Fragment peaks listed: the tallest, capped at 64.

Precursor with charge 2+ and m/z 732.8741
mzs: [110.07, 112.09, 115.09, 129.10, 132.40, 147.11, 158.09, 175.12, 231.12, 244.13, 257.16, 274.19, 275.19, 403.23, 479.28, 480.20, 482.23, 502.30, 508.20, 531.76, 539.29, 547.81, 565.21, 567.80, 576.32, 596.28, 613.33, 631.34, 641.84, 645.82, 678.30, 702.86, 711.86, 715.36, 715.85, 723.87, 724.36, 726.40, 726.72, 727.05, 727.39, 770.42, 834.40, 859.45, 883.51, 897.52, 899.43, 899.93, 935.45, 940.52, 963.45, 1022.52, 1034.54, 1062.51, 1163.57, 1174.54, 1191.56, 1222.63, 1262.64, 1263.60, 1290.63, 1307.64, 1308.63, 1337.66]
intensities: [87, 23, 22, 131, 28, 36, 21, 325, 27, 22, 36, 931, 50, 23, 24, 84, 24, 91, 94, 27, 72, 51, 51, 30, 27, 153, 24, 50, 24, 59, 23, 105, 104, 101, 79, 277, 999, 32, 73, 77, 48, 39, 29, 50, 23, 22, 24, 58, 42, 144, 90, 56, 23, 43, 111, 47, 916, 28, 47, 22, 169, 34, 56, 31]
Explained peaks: 110.07: H immonium, 112.09: R-NH3 immonium, 158.09: y1-NH3, 175.12: y1, 257.16: y2-NH3, 274.19: y2, 403.23: y3, 479.28: y8++, 480.20: a5, 482.23: b9++, 502.30: y4, 508.20: b5, 531.76: b10++, 539.29: y9-NH3++, 547.81: y9++, 565.21: b6, 567.80: y10-NH3++, 576.32: y10++, 596.28: b11++, 613.33: y5-H2O, 631.34: y5, 641.84: y11++, 645.82: b12++, 678.30: b7, 723.87: parent-H2O++, 724.36: parent-NH3++, 770.42: y6-NH3, 834.40: b8, 935.45: a9, 940.52: y8-NH3, 963.45: b9, 1062.51: b10, 1163.57: a11, 1174.54: b11-NH3, 1191.56: b11, 1290.63: b12
Best candidate: (-17.03)-QAMGHGLREVEVR, very strong
Chemical formula: C61H101N21O19S; Monoisotopic mass: 1463.7303 Da; Error: +2.3 ppm; Intensity explained: 79%; Backbone bonds with an ion: 11 of 12; Protein's organism: Akkermansia muciniphila; Observed mass: 1463.734 Da; Order taken from the database: Q1-A2

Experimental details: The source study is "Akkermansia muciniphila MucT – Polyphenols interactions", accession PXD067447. The sample material stems from Akkermansia muciniphila ATCC BAA-835. Experimental condition: strain: MucT (ATCC BAA-835); material: cells; medium: basal medium; treatment: vehicle control; time: 12 h. The peptides result from digestion with trypsin. Acquisition: HCD on Orbitrap Exploris 480.